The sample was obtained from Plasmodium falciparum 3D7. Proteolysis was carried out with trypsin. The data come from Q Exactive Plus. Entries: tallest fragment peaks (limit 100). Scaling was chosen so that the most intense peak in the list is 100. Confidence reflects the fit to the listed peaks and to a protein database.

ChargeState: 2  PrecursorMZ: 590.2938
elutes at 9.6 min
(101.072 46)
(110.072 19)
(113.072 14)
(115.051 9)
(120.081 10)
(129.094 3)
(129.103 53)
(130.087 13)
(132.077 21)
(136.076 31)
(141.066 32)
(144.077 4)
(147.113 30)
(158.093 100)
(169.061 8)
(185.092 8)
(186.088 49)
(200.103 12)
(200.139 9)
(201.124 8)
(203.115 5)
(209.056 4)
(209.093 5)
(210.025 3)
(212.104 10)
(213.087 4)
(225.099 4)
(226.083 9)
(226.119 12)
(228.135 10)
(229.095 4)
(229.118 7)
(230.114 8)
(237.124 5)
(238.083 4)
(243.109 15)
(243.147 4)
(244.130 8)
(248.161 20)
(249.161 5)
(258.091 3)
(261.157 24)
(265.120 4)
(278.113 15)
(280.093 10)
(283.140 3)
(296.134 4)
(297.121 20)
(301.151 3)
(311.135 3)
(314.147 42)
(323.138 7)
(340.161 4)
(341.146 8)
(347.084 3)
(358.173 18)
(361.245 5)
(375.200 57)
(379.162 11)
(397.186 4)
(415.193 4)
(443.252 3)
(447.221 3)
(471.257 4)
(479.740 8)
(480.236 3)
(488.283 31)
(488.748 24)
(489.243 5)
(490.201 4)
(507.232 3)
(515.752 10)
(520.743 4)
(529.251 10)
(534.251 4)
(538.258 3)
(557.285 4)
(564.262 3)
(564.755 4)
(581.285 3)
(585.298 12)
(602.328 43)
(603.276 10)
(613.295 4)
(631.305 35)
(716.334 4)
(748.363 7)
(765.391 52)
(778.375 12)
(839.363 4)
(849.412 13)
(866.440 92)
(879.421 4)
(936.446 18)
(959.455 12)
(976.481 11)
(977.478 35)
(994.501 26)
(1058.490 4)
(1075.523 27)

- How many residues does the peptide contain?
  Number of residues: 10.

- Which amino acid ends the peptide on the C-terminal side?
  K, lysine.

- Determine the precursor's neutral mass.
  1178.573 Da = 2 × (m/z − 1.00728).

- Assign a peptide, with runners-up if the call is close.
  {"NAQTYNINNK": 0.99}

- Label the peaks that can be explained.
  101.072 immonium Q; 129.103 y1-H2O; 130.087 y1-NH3; 136.076 immonium Y; 147.113 y1; 158.093 a2; 169.061 b2-NH3; 186.088 b2; 200.103 int. AQ; 200.139 int. NI-CO; 212.104 int. QT-H2O; 228.135 int. NI; 229.095 int. NN; 230.114 int. QT; 237.124 int. TY-CO; 243.147 y2-H2O; 244.130 y2-NH3; 261.157 y2; 265.120 int. TY; 278.113 int. YN; 283.140 int. AQT-H2O; 296.134 b3-H2O; 297.121 b3-NH3; 301.151 int. AQT; 314.147 b3; 358.173 y3-NH3; 375.200 y3; 379.162 int. TYN; 397.186 b4-H2O; 415.193 b4; 471.257 y4-NH3; 488.283 y4; 488.748 y8-H2O++; 489.243 y8-NH3++; 581.285 precursor-H2O++; 585.298 y5-NH3; 602.328 y5; 748.363 y6-NH3; 765.391 y6; 849.412 y7-NH3; 866.440 y7; 976.481 y8-H2O; 977.478 y8-NH3; 994.501 y8

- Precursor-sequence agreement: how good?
  The deviation from the calculated m/z of 590.2913 is +4.3 ppm.